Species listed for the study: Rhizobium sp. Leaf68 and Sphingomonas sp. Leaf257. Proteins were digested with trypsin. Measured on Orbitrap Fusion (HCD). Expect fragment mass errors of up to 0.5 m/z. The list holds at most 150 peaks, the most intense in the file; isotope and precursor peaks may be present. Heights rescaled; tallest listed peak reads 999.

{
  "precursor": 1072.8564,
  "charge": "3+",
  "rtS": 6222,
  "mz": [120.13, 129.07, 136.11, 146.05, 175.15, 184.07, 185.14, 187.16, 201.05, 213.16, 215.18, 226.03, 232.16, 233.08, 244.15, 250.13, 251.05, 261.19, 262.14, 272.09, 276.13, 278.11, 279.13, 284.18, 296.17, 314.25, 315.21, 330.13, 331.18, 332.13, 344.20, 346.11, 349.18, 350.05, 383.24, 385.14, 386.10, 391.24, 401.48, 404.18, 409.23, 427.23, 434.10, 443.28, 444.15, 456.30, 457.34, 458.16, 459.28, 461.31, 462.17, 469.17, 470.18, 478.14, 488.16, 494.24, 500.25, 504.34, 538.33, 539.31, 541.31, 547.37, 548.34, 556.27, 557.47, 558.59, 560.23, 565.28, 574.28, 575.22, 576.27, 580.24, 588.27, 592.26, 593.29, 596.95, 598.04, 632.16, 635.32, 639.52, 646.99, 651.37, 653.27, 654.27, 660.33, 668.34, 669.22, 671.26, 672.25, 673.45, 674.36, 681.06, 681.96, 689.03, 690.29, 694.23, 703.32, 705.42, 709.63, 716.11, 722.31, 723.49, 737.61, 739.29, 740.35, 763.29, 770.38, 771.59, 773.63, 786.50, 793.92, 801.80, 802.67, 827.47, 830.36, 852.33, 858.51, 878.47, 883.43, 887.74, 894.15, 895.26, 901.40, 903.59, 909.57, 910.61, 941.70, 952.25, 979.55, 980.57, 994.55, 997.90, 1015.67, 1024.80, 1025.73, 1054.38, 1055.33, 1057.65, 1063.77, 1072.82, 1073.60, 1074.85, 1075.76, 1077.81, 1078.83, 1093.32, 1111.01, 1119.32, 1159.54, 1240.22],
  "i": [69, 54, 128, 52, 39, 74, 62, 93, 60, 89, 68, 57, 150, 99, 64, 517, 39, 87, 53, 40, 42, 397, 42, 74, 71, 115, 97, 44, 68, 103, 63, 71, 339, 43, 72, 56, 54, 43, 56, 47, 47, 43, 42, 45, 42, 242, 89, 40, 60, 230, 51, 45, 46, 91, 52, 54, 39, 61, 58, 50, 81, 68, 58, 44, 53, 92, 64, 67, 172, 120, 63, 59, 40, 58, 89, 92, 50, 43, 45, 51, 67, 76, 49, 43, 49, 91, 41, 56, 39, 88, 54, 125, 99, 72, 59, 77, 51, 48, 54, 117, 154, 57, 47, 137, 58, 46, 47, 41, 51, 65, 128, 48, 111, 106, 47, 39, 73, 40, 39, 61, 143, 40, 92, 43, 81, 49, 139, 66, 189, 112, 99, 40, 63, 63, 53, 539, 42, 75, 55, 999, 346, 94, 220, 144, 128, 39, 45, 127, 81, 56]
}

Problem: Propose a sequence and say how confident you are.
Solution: NYAENFIQSTFDALGDEKTGQTLVIGGDGR
ID confidence: confident, 99%
Alternative assignments: none close

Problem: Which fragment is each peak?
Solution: 120.13 imm(F); 136.11 imm(Y); 175.15 y1+; 215.18 y2-NH3+; 232.16 y2+; 250.13 a2+; 278.11 b2+; 330.13 y3-NH3+; 331.18 b3-H2O+; 332.13 b3-NH3+; 349.18 b3+; 350.05 b3+ 13C; 404.18 y4+; 461.31 y5+; 462.17 y5+ 13C; 478.14 b4+; 556.27 y6-H2O+; 574.28 y6+; 592.26 b5+; 673.45 y7+; 716.11 y14++ or b12++; 722.31 b6-NH3+; 723.49 b6-NH3+ 13C; 739.29 b6+; 740.35 b6+ 13C; 773.63 y15++; 786.50 y8+; 852.33 b7+; 858.51 y17++; 894.15 y18++ or b16++; 1015.67 y10+; 1075.76 y21++; 1119.32 y22++

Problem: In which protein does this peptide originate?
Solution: phosphoglucomutase (alpha-D-glucose-1,6-bisphosphate-dependent) (SB4_17560, A0A147IK10, Sphingomonas sanguinis), residues 31 to 60; number of other genes with the same peptide: 4.